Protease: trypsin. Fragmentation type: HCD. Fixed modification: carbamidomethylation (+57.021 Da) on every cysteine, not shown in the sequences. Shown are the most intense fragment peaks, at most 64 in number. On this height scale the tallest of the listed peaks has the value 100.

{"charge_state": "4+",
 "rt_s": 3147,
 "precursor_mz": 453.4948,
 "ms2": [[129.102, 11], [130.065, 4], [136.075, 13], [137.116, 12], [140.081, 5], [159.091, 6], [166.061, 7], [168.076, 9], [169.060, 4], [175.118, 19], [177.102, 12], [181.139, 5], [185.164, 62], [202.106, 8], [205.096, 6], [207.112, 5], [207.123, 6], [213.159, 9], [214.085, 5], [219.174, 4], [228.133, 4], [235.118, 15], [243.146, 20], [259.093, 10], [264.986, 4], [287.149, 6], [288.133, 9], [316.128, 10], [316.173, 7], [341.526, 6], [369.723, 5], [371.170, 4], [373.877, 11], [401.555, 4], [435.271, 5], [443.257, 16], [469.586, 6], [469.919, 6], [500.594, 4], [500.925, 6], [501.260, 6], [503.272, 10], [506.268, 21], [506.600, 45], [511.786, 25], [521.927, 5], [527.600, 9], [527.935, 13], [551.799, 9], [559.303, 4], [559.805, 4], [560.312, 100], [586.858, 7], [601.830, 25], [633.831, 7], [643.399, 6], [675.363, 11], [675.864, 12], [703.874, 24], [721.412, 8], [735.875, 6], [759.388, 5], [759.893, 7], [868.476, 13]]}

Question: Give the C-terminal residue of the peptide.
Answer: That is arginine (R).

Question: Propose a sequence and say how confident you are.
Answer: LVQGFM(ox)PHFFRLFR
Probability correct: 99%

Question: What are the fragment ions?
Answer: 175.118: y1; 177.102: GF-CO internal; 185.164: a2; 205.096: GF internal; 207.123: PH-CO internal; 213.159: b2; 228.133: VQ internal; 235.118: PH internal; 341.526: y7³⁺; 369.723: y5²⁺; 373.877: y8³⁺; 435.271: y3; 443.257: y6²⁺; 503.272: y7-NH3²⁺; 511.786: y7²⁺; 551.799: y8-NH3²⁺; 560.312: y8²⁺; 601.830: y9-CH4SO²⁺; 633.831: y9²⁺; 703.874: y11-CH4SO²⁺; 721.412: y5-NH3; 735.875: y11²⁺; 868.476: y6-NH3